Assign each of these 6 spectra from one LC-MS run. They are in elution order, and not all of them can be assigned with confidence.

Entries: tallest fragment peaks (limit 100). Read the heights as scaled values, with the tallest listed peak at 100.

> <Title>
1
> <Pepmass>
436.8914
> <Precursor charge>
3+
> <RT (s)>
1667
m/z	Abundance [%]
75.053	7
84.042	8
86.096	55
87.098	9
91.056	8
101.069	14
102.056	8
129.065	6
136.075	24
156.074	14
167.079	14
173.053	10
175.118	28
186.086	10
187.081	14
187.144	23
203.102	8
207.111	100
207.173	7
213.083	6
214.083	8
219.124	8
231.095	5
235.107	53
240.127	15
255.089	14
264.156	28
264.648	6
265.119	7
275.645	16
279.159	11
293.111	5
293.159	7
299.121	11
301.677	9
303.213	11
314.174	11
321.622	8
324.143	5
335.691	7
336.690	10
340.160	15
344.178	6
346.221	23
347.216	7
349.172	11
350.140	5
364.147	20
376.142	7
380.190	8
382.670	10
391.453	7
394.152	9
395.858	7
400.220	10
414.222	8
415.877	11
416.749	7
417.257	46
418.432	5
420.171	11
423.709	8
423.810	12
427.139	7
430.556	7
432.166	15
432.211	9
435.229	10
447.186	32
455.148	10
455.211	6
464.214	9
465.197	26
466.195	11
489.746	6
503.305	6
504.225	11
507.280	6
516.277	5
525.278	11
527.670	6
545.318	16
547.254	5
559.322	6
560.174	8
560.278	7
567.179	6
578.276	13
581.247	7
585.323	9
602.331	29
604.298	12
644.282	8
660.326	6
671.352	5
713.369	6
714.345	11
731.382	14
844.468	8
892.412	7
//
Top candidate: AYETIEGQAK(+43.01)R, probable
Mods: carbamylation on K10; Calculated mass: 1307.6470 Da; Precursor error: +4.1 ppm; Backbone bonds with an ion: 9 of 10; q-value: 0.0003; Source protein: HEAT repeat domain-containing protein (HFX_1018, I3R3C6); Protein positions: 261-271; Organism: Haloferax mediterranei
Fragment annotation:
y1 175.118
y2 346.221
y3 417.257
y4 545.318
y5 602.331
y5++ 301.677
y6 731.382
y7 844.468
b2 235.107
b3 364.147
b4 465.197
b5 578.276
b8 892.412
y4-NH3++ 264.648
y5-NH3++ 293.159
y6-H2O 713.369
y6-NH3 714.345
y7-NH3++ 414.222
b4-H2O 447.186
b5-H2O 560.278
a2 207.111
GQ internal 186.086
YE-CO internal 265.119
YE internal 293.111
L/I immonium 86.096
E immonium 102.056
Y immonium 136.075
L/I immonium 13C 87.098

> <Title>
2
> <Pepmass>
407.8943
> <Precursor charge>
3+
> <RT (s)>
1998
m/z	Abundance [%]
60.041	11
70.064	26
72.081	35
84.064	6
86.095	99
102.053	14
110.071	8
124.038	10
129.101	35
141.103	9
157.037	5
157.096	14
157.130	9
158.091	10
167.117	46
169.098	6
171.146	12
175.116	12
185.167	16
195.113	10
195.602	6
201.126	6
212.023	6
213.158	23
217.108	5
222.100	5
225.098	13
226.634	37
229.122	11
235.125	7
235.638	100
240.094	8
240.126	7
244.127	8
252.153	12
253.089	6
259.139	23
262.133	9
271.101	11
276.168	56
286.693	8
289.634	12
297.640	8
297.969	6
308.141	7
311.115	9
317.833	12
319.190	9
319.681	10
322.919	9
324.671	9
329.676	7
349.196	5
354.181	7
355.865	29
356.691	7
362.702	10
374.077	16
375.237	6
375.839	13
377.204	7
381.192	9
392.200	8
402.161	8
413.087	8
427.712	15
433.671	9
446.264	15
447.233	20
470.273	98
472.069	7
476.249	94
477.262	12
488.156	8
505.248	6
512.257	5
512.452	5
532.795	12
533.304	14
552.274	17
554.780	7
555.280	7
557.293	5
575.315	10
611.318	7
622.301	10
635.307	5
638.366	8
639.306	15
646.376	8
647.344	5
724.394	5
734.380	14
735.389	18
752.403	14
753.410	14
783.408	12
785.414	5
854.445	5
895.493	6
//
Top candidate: GVLPAAHEATVR isolated at M+1, probable
Mods: none; Calculated mass: 1219.6673 Da; Backbone bonds with an ion: 9 of 11; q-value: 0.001
Fragment annotation:
y1 175.116
y3 375.237
y4 446.264
y5 575.315
y6++ 356.691
y7 783.408
y8 854.445
y9++ 476.249
y10++ 532.795
b2 157.096
b7 646.376
y1-NH3 158.091
a2 129.101
P immonium 70.064
V immonium 72.081
L/I immonium 86.095
E immonium 102.053
H immonium 110.071

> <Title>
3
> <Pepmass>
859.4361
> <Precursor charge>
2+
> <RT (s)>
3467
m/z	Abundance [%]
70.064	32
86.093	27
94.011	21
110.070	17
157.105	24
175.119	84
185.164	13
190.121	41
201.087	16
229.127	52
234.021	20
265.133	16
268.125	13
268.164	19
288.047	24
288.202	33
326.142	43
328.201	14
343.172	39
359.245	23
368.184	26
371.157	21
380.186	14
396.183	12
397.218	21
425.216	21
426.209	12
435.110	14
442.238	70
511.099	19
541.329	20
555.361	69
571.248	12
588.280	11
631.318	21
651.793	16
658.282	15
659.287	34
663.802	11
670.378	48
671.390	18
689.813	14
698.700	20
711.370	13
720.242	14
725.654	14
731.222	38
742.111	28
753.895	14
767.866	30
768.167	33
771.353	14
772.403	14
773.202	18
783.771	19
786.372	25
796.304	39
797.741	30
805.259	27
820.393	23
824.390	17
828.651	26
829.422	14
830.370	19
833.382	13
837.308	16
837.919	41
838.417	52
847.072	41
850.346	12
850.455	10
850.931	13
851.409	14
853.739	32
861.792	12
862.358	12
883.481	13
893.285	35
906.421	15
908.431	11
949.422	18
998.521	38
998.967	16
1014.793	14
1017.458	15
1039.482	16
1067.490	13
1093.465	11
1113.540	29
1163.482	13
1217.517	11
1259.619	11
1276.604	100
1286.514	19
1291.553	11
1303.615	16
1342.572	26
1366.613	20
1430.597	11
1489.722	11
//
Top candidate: GK(+43.01)NVYDDNVDPVALR, uncertain or (+43.01)-GKNVYDDNVDPVALR, outside chance
Same sequence; the site is what is uncertain.
Fragment annotation (top candidate):
y1 175.119
y2 288.202
y3 359.245
y5 555.361
y6 670.378
y8 883.481
y9 998.521
y10 1113.540
y11 1276.604
y13 1489.722
b2 229.127
b3 343.172
b4 442.238
b10 1163.482
b3-NH3 326.142
b4-NH3 425.216
b5-NH3 588.280
b12-NH3 1342.572
precursor-NH3++ 850.931
PVA internal 268.164
P immonium 70.064
L/I immonium 86.093

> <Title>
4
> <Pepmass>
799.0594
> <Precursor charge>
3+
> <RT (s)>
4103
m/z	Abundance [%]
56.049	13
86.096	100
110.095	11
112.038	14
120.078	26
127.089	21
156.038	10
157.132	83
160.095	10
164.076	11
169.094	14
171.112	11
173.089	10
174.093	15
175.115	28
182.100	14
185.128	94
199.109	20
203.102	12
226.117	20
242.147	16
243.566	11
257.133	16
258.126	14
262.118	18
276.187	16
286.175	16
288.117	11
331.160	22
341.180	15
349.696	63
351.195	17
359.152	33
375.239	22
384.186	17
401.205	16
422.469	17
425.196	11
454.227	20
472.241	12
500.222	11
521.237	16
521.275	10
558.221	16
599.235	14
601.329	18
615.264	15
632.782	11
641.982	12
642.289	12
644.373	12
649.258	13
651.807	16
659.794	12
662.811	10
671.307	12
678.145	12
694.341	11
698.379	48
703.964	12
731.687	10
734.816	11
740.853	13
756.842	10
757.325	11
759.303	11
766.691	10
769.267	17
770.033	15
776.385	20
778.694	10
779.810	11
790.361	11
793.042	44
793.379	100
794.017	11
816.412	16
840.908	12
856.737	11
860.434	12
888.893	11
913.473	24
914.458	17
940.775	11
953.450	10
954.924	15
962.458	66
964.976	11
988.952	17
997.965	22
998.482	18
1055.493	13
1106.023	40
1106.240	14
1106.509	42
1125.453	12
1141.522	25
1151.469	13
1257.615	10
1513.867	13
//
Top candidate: IATDAPQEEVSTAFNTPPESIR with a sodium ion in place of a proton (+21.982 Da); the site is not settled, uncertain
Fragment annotation:
y3 375.239
y5 601.329
y6 698.379
y6++ 349.696
y8 913.473
y17++ 962.458
y18++ 997.965
y19++ 1055.493
y20++ 1106.023
y21++ 1141.522
b2 185.128
b3 286.175
b4 401.205
b5 472.241
y6-NH3++ 341.180
y12-NH3++ 651.807
y15-H2O++ 840.908
y17-H2O++ 953.450
y18-H2O++ 988.952
b5-H2O 454.227
a2 157.132
precursor-H2O+++ 793.042
precursor-NH3+++ 793.379
TP-CO internal 171.112
TP internal 199.109
PQ internal 226.117
FN internal 262.118
ATD internal 288.117
L/I immonium 86.096
F immonium 120.078

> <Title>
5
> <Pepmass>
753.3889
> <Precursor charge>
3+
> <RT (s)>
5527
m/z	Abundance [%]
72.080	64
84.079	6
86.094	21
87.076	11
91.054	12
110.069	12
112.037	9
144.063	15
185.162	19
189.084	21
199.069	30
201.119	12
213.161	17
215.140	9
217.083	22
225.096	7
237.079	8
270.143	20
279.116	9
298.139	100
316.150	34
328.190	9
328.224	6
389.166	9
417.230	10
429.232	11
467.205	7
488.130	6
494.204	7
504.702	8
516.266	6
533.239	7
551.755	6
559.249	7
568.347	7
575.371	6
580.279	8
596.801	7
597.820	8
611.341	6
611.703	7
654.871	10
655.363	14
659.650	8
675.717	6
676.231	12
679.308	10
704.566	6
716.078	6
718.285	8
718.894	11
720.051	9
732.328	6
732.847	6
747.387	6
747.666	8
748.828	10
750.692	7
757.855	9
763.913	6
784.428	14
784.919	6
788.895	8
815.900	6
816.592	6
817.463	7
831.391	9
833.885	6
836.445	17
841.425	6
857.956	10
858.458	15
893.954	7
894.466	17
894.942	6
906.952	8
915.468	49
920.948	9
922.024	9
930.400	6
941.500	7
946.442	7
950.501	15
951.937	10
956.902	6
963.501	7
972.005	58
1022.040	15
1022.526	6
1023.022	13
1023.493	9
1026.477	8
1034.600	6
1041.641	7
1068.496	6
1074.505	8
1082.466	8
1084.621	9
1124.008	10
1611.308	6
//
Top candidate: DTVLDFMQSHPVASELKAVK(+43.01), favoured or DTVLDFMQSHPVASELK(+43.01)AVK, outside chance
Same sequence; the site is what is uncertain.
Source protein: Fe3+-hydroxamate ABC transporter substrate-binding protein (HFX_1529, I3R4S6); Protein positions: 332-351; Organism: Haloferax mediterranei
Fragment annotation (top candidate):
y7 817.463
y10 1084.621
y11++ 611.341
y12++ 654.871
y13++ 718.894
y14++ 784.428
y15++ 857.956
y16++ 915.468
y17++ 972.005
b2 217.083
b3 316.150
b4 429.232
y16-NH3++ 906.952
y17-NH3++ 963.501
b2-H2O 199.069
b3-H2O 298.139
a2 189.084
precursor-H2O+++ 747.387
VL internal 213.161
SH internal 225.096
FM internal 279.116
FMQS internal 494.204
V immonium 72.080
L/I immonium 86.094
H immonium 110.069
y15++ 13C 858.458

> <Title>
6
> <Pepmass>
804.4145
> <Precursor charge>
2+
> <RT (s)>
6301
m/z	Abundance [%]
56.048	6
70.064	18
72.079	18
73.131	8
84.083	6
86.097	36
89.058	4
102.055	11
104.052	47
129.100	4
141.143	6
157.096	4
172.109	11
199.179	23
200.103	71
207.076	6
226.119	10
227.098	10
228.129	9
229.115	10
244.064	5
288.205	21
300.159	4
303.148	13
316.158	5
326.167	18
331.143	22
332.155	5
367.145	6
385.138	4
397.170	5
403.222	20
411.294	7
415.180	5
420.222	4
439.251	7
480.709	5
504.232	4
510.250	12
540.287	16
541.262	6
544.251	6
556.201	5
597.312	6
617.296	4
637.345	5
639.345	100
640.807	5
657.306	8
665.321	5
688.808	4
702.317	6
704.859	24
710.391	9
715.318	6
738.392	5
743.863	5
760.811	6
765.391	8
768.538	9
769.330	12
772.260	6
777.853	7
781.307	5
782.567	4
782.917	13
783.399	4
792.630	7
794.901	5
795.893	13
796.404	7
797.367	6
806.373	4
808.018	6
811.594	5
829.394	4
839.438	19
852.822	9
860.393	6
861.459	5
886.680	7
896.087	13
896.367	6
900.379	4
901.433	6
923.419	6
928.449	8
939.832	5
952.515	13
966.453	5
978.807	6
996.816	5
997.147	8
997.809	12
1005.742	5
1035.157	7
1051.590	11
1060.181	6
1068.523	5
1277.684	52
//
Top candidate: (+43.01)-GVMPEVIEAVHDLR, probable
Mods: carbamylation on the N-terminus; Calculated mass: 1606.8137 Da; Precursor error: +0.4 ppm; Backbone bonds with an ion: 9 of 13; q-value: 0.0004; Source protein: A-type ATP synthase subunit I (atpI, I3R1C6); Protein positions: 17-30; Organism: Haloferax mediterranei
Fragment annotation:
y2 288.205
y4 540.287
y5 639.345
y6 710.391
y7 839.438
y7++ 420.222
y8 952.515
y9 1051.590
y11 1277.684
y12++ 704.859
b2 200.103
b3 331.143
b10 1068.523
a2 172.109
a3 303.148
precursor-NH3++ 795.893
PEVI internal 439.251
P immonium 70.064
V immonium 72.079
L/I immonium 86.097
E immonium 102.055
M immonium 104.052

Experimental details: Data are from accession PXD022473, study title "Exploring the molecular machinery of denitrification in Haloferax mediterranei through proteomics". Material from Haloferax mediterranei ATCC 33500 was analysed. The study characterises the membrane proteome of the haloarchaeon Haloferax mediterranei grown anaerobically with nitrate (denitrifying conditions). Membranes were solubilised with Triton X-100 into micelles, which were enriched for denitrification enzymes by two anion-exchange chromatography steps, and the crude extract and eluates were analysed by LC-MS/MS. Conditions of this sample: strain: R-4 (ATCC 33500); material: membrane fraction (detergent micelles); genotype: wild type; treatment: anaerobic with 50 mM nitrate (denitrifying); time: 6 days anaerobic incubation; medium: 20% salt water with 0.5% yeast extract; extract: Triton X-100 solubilised membrane proteins; method: reversed-phase peptide LC, positive ESI QTOF, Auto MS/MS. enzyme=trypsin. These are CID spectra.